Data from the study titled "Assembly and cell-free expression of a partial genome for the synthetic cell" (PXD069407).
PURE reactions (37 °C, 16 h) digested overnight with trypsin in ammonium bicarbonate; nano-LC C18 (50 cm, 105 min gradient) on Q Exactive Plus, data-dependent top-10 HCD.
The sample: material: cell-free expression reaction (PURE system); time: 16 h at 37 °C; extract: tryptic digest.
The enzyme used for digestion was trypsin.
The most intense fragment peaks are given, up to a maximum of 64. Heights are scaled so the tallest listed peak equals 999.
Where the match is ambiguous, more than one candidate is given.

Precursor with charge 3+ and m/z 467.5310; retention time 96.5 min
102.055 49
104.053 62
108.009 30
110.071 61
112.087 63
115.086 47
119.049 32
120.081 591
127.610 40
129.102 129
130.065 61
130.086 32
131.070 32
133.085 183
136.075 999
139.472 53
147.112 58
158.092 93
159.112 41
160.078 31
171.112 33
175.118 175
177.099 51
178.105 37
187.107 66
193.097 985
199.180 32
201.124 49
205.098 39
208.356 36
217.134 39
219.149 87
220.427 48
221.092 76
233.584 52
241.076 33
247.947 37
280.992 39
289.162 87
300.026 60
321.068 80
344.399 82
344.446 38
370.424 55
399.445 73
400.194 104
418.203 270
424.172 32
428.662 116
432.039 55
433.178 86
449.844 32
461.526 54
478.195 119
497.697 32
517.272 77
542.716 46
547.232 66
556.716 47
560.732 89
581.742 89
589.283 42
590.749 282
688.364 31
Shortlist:
1. GYSVEYFVEGGR, carrying a calcium ion in place of two protons (+37.947 Da) at an undetermined site (prob. 90%)
Source protein: Glycerol-3-phosphate acyltransferase (plsB, P58130)
Residues: 377-388
Observed mass: 1399.571 Da
Peak identities: 102.06 Imm-E, 112.09 Imm-R-NH3, 120.08 Imm-F, 136.08 Imm-Y, 158.09 y1-NH3, 159.11 int. SV-CO, 175.12 y1, 187.11 int. SV, 193.10 a2, 221.09 b2, 289.16 y3, 400.19 y4-H2O, 418.20 y4, 461.53 p-H2O+++, 497.70 y8++, 517.27 y5, 547.23 y9++, 581.74 y10-H2O++, 590.75 y10++